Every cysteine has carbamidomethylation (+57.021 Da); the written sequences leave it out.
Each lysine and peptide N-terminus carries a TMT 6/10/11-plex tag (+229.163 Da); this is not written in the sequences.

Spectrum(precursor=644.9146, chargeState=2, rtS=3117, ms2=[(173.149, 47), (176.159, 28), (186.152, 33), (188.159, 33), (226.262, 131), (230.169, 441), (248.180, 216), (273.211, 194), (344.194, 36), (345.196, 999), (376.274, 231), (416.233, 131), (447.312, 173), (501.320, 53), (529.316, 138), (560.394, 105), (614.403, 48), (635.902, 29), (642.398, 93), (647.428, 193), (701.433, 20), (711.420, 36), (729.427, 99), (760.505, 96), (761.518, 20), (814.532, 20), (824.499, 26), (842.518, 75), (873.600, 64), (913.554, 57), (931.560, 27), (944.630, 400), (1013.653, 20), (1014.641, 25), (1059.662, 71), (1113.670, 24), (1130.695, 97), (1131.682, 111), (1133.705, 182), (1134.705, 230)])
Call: DAISLIAK
Estimated probability: 30%
Next best: DAISLAIK, 30%; DAILSAIK, 15%
Peaks accounted for (best match): [(230.169, "cleaved tag"), (345.196, "b1"), (376.274, "y1"), (416.233, "b2"), (447.312, "y2"), (501.320, "a3"), (529.316, "b3"), (560.394, "y3"), (635.902, "precursor-H2O(2+)"), (701.433, "a5"), (711.420, "b5-H2O"), (729.427, "b5"), (760.505, "y5"), (824.499, "b6-H2O"), (842.518, "b6"), (873.600, "y6"), (913.554, "b7"), (944.630, "y7")]

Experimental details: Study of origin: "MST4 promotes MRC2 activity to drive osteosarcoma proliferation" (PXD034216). The sample material stems from Homo sapiens. The sample: strain: SaOS-2; material: osteosarcoma cells; tmt mix: MST4 overexpression and empty vector control, three replicates each. The peptides come from proteins digested with trypsin. Run on Orbitrap Fusion, fragmented with HCD.